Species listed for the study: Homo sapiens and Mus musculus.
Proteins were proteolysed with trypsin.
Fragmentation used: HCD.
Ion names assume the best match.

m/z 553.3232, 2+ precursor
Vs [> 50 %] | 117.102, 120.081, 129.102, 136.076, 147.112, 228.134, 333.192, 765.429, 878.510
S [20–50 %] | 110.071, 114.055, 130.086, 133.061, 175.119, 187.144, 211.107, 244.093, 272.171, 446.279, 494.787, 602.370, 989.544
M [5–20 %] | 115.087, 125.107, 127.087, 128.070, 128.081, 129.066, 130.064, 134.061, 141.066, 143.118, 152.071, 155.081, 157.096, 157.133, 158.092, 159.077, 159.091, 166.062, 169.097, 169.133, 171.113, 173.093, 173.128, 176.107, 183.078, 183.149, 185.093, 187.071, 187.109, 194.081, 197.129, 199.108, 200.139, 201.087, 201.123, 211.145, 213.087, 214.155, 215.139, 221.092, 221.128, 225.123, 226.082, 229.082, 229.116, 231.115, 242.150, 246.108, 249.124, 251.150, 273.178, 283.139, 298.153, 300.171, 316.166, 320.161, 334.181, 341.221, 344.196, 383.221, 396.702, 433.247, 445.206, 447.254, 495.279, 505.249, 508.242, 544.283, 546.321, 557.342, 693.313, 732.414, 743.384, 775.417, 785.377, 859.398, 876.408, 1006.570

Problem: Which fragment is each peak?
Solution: y1-H2O 129.102 | y1-NH3 130.086 | imm(Y) 136.076 | y1 147.112 | imm(W) 159.091 | a2 200.139 | b2-NH3 211.107 | b2 228.134 | y4^2 273.178 | y2-NH3 316.166 | int. YGV 320.161 | y2 333.192 | b3 341.221 | y6^2 383.221 | int. LYGV 433.247 | y3 446.279 | y8-NH3^2 495.279 | b5-NH3 544.283 | y5 602.370 | y6 765.429 | y7 878.510 | y8-NH3 989.544 | y8 1006.570

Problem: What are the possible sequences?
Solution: VQLYGVLWK (confident, 99%)